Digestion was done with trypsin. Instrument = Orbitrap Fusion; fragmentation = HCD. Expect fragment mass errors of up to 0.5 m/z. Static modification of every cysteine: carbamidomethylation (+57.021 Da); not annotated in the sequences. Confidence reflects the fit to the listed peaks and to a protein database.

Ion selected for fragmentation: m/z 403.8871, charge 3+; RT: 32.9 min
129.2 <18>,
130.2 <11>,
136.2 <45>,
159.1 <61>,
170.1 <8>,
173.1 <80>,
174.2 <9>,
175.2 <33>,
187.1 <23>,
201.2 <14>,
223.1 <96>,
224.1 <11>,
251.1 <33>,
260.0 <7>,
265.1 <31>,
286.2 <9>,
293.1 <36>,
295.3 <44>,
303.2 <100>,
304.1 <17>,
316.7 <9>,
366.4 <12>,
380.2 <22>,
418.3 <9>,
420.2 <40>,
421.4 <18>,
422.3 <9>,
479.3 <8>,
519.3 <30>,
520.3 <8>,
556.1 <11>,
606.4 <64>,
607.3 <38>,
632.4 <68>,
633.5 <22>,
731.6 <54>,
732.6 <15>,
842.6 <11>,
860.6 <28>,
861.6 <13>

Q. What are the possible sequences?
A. VSYEVLTDKR
Confidence in the match: 99%

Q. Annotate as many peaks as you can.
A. 136.2 immonium Y, 159.1 a2, 170.1 b2-17, 175.2 y1, 187.1 b2, 260.0 y4^2, 286.2 y2-17, 303.2 y2, 316.7 y5^2, 366.4 y6^2, 418.3 y3, 479.3 b4, 519.3 y4, 520.3 y4 M+1, 556.1 y9^2, 632.4 y5, 633.5 y5 M+1, 731.6 y6, 732.6 y6 M+1, 860.6 y7, 861.6 y7 M+1